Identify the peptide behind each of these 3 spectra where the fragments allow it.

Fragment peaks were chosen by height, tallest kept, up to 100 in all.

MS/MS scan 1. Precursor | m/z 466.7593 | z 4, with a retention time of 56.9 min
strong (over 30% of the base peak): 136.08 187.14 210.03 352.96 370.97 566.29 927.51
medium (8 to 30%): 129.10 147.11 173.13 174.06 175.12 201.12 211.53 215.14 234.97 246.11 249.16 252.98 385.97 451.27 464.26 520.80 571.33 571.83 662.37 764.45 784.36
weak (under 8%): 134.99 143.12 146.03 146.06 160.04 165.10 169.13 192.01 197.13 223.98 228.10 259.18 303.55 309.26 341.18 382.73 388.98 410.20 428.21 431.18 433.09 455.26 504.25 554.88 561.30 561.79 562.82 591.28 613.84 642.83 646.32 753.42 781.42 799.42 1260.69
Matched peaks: 147.11 = y1, 764.45 = y7, 382.73 = y7++, 927.51 = y8, 464.26 = y8++, 520.80 = y9++, 571.33 = y10++, 246.11 = b3, 129.10 = y1-H2O, 228.10 = b3-H2O, 341.18 = b4-H2O, 504.25 = b5-H2O, 591.28 = b6-H2O, 781.42 = b15-H2O++, 136.08 = Y immonium, 571.83 = y10++ 13C
Candidates, best first:
1. SGTLYSLTLYGLRGPHK at M+1 (confidence 0.90)
Chemical formula: C85H135N23O24
Intensity explained: 33%
Order not fixed by the main ion series: S1-T3, L4-L7, G11-H16

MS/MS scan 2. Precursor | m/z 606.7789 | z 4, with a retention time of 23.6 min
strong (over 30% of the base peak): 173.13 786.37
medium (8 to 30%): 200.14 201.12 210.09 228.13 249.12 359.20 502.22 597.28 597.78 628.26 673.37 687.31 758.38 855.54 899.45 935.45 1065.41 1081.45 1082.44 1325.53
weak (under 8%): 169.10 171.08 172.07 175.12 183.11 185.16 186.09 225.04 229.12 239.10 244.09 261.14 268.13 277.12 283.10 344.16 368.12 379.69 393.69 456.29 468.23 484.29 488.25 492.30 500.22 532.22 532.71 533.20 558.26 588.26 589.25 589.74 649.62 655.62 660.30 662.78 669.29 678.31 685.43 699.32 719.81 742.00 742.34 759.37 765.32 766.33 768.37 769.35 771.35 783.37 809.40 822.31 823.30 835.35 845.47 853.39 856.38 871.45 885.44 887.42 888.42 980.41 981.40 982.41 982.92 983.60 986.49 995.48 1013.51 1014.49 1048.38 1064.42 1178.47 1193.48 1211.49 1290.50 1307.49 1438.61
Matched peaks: 261.14 = y2, 628.26 = y5, 765.32 = y6, 981.40 = y8, 1082.44 = y9, 1211.49 = y10, 1325.53 = y11, 1438.61 = y12, 719.81 = y12++, 769.35 = y13++, 742.00 = y19+++, 201.12 = b2, 759.37 = b7, 887.42 = b8, 986.49 = b9, 1064.42 = y9-H2O, 1065.41 = y9-NH3, 532.71 = y9-H2O++, 533.20 = y9-NH3++, 1193.48 = y10-H2O, 1307.49 = y11-H2O, 183.11 = b2-H2O, 742.34 = b7-NH3, 173.13 = a2, 368.12 = internal HDD
Candidates, best first:
1. TVETRDGQVINETSQ[+0.9840]HHDDLE (confidence 0.90)
2. TVETRDGQVIN[+0.9840]ETSQHHDDLE (confidence 0.05)
Chemical formula: C98H154N30O42
Intensity explained: 37%
Protein match: Vimentin (VIM, P08670)
Order not fixed by the main ion series: T1-V2, E3-G7, S14-Q15, H17-D19, L20-E21

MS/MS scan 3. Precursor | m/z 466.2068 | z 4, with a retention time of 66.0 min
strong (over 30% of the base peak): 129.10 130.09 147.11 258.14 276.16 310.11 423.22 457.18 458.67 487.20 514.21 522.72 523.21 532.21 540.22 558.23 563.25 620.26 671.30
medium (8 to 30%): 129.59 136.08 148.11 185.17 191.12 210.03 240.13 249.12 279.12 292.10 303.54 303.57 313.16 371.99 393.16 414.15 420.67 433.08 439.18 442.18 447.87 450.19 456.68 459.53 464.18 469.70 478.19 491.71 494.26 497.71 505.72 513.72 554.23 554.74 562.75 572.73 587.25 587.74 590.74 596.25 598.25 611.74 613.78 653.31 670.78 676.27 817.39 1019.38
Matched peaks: none made
Candidates, best first: none found

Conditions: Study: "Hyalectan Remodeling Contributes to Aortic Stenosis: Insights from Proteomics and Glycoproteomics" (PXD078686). Species sampled: Homo sapiens. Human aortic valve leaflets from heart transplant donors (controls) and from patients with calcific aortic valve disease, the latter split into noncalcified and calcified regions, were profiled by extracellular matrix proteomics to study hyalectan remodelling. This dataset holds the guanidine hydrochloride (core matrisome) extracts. Protease used: trypsin. Spectra from Q Exactive HF, fragmentation method HCD.